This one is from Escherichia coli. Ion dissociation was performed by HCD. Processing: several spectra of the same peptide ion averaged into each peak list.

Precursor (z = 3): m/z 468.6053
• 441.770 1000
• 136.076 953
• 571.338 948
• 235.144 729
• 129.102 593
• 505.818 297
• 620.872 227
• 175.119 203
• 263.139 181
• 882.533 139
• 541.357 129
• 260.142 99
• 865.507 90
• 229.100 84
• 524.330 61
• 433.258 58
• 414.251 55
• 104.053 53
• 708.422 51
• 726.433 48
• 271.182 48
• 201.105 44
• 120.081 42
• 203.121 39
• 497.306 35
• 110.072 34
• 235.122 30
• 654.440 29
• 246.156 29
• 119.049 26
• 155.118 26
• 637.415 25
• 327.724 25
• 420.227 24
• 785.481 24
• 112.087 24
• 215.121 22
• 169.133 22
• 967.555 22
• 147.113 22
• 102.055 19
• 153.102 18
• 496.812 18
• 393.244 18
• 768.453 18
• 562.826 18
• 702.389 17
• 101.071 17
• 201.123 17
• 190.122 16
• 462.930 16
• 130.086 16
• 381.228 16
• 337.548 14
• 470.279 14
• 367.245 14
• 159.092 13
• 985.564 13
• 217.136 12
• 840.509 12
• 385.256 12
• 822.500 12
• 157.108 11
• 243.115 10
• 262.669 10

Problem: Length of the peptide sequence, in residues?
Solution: 11 residues in total.

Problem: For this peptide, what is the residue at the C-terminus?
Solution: Arginine (R)

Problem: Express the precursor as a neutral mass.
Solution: 1402.794 Da. Working: subtract the proton mass 1.00728 from the m/z, then multiply by 3.

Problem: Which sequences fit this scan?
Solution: YVMKPMLPIRR 99%

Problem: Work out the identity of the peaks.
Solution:
- M immonium, 104.053
- R-17 immonium, 112.087
- Y immonium, 136.076
- y1-18, 157.108
- y1, 175.119
- internal-PM-28, 201.105
- internal-PM, 229.100
- a2, 235.144
- internal-MK, 260.142
- y4-17(2+), 262.669
- b2, 263.139
- y4(2+), 271.182
- y5(2+), 327.724
- y8(3+), 337.548
- internal-PIR, 367.245
- y9(3+), 381.228
- y6(2+), 393.244
- y10(3+), 414.251
- y7-17(2+), 433.258
- y7(2+), 441.770
- precursor-17(3+), 462.930
- internal-KPML, 470.279
- y8-17(2+), 497.306
- y8(2+), 505.818
- y4-17, 524.330
- y4, 541.357
- y9-17(2+), 562.826
- y9(2+), 571.338
- y10(2+), 620.872
- y5-17, 637.415
- y5, 654.440
- internal-PMLPIR, 708.422
- y6-17, 768.453
- y6, 785.481
- y7-17, 865.507
- y7, 882.533